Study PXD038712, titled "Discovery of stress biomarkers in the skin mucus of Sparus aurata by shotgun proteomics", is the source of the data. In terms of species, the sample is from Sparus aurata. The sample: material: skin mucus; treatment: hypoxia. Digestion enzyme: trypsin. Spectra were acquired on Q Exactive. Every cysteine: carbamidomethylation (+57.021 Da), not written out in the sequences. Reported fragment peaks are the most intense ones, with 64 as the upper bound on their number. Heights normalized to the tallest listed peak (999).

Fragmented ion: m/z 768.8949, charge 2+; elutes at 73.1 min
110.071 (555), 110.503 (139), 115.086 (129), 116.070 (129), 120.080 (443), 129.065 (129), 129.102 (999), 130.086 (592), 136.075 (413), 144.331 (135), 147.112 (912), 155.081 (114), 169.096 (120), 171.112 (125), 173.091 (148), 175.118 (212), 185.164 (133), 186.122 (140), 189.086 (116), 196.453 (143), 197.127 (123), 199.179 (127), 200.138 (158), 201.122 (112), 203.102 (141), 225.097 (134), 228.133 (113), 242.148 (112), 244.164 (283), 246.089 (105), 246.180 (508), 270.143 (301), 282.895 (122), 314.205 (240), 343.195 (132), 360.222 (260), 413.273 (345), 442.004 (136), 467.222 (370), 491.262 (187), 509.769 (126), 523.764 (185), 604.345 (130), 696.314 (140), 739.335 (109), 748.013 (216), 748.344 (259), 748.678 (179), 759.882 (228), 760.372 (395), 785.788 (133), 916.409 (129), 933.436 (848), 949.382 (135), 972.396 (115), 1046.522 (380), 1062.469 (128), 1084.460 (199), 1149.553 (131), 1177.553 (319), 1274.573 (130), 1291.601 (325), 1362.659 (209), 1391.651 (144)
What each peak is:
mz,ion
147.11,y1+ +K
246.18,y2+ +V
360.22,y3+ +N
491.26,y4+ +M
604.35,y5+ +L
242.15,b2+ +QI
933.44,b7+
467.22,b7++
1046.52,b8+ +L
523.76,b8++
1177.55,b9+ +M
1291.60,b10+ +N
129.10,y1-H2O+
130.09,y1-NH3+
343.20,y3-NH3+
916.41,b7-NH3+
1274.57,b10-NH3+
759.88,prec-H2O++
760.37,prec-NH3++
246.09,internal-MN
136.08,imm(Y)
Putative peptide: QIREYQDLMNVK 50% / QVREYQELMNVK 25% / QLREYQDLMNVK 25%
Measured neutral mass: 1535.775 Da